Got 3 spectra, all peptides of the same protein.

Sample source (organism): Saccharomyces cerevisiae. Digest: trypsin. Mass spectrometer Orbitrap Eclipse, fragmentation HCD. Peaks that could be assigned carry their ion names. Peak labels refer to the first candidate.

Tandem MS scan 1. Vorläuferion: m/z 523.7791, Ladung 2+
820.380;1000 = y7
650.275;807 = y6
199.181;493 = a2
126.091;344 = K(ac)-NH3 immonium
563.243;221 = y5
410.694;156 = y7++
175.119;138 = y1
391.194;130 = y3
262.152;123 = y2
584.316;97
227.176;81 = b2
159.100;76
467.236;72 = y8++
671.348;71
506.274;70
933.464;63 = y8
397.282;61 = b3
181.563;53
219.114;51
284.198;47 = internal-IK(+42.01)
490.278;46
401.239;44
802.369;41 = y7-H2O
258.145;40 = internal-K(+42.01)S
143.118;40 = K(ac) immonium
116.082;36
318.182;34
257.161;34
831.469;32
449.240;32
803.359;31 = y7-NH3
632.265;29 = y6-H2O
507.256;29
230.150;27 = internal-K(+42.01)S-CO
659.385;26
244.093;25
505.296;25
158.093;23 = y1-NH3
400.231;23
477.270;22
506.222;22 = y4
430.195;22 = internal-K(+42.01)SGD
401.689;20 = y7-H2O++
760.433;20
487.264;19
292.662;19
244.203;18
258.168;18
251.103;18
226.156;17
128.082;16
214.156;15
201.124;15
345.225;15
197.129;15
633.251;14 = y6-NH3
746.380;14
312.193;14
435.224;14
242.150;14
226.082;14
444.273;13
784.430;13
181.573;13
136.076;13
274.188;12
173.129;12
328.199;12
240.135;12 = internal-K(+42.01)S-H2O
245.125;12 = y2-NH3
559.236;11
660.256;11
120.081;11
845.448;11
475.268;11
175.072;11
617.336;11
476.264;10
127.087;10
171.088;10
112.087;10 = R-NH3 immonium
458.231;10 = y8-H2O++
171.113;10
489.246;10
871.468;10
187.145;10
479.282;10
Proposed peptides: {"LIK(+42.01)SGDESR": "99%"}
Looks chimeric with: SSSLSPPQSR/2 at m/z 523.27, with b2 175.072, y4 487.264, y5 584.316, y6 671.348, y7 784.430, y8 871.468

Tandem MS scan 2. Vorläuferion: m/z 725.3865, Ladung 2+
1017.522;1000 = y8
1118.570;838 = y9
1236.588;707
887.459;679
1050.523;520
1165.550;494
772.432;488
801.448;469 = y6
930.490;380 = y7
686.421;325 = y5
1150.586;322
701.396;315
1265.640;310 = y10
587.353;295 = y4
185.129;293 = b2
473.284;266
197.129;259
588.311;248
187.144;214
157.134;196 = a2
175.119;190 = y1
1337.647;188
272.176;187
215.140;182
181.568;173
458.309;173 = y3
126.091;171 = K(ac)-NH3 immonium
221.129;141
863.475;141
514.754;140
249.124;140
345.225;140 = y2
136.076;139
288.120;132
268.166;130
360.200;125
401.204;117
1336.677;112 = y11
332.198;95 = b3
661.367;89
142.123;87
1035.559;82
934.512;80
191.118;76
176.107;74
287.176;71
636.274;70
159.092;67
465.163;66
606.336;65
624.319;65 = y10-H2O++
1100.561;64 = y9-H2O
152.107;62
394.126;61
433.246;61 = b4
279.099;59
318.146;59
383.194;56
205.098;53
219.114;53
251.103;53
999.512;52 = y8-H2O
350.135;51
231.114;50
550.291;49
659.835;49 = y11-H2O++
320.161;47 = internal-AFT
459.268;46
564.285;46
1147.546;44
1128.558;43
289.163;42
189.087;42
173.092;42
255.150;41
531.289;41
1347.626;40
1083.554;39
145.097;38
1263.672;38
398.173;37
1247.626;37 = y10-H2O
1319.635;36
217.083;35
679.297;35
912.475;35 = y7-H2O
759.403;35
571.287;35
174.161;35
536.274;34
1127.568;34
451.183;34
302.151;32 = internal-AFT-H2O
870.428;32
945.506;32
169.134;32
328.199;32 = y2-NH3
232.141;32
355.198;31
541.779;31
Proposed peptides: {"LAFTSEDVEIK(+42.01)R": "99%"}

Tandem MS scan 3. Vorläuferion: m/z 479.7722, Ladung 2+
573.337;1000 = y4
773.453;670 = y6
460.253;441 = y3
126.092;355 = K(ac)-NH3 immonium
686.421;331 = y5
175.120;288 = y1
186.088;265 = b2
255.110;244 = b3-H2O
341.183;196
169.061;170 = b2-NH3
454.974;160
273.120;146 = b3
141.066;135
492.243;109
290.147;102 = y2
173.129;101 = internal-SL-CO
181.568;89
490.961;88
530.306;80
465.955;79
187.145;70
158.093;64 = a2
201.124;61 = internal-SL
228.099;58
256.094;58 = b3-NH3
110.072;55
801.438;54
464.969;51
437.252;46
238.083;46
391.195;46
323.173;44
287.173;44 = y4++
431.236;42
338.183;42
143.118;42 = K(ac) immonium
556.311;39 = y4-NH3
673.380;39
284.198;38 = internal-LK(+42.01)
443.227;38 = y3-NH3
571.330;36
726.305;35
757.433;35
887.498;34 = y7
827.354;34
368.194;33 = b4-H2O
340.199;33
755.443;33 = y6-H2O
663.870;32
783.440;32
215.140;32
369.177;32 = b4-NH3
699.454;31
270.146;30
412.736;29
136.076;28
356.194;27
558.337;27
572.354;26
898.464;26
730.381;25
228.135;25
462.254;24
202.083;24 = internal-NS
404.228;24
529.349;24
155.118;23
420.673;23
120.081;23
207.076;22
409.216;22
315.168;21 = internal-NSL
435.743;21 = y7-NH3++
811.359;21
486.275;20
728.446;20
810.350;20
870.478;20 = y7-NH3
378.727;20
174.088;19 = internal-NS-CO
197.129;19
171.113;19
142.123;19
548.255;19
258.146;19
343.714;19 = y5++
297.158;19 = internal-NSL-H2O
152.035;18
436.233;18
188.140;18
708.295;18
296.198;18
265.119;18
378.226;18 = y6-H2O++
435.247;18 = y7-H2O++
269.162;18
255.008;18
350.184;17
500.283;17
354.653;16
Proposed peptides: {"ANSLLK(+42.01)DR": "99%"}

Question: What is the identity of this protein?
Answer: Heat shock protein 70 homolog LHS1 (LHS1, P36016).

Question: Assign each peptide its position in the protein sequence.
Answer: ANSLLKDR (158-165), LAFTSEDVEIKR (566-577), LIKSGDESR (801-809).

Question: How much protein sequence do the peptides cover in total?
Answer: A total of 29 of 881 residues (3%).